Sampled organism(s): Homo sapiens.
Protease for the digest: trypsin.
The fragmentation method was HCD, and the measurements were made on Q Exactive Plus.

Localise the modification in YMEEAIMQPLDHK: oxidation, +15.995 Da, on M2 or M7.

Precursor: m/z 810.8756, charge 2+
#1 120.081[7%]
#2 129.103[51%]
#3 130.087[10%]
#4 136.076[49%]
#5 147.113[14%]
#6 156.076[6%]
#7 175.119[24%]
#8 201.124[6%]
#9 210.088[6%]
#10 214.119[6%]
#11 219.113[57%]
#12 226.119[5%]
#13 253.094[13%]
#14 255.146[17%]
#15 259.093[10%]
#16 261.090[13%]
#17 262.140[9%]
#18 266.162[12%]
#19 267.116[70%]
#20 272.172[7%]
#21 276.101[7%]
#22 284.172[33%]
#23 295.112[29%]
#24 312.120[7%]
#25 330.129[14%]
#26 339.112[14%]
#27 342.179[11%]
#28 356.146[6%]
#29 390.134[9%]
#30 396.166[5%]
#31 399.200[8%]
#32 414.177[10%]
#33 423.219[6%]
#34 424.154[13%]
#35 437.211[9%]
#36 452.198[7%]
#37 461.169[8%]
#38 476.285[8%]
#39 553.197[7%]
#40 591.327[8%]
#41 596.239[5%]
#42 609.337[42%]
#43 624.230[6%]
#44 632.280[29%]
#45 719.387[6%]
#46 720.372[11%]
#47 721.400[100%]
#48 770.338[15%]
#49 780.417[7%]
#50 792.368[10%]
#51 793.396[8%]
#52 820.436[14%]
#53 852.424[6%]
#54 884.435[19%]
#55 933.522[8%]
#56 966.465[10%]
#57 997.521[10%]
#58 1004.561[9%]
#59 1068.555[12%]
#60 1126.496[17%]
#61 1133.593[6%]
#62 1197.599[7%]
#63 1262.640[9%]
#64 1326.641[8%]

M7 is the site: YMEEAIM(ox)QPLDHK. For b2 at 295.112, b3 at 424.154 and y7 at 884.435, M7 gives a match and placement on M2 gives none.

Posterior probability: 99%
Marked peaks:
267.116 → a2
129.103 → y1-H2O
136.076 → immonium Y
609.337 → y5
284.172 → y2
295.112 → b2
884.435 → y7
820.436 → y7-CH4SO
330.129 → int. EEA
147.113 → y1
424.154 → b3
266.162 → y2-H2O
1068.555 → y9
720.372 → y6-NH3
997.521 → y8
130.087 → y1-NH3
390.134 → int. MEE
1004.561 → y9-CH4SO
1262.640 → y11-CH4SO
399.200 → y3
461.169 → int. MEEA
591.327 → y5-H2O
1326.641 → y11
933.522 → y8-CH4SO
312.120 → int. EEA-H2O
553.197 → b4
1197.599 → y10
624.230 → b5
1133.593 → y10-CH4SO
719.387 → y6-H2O
596.239 → a5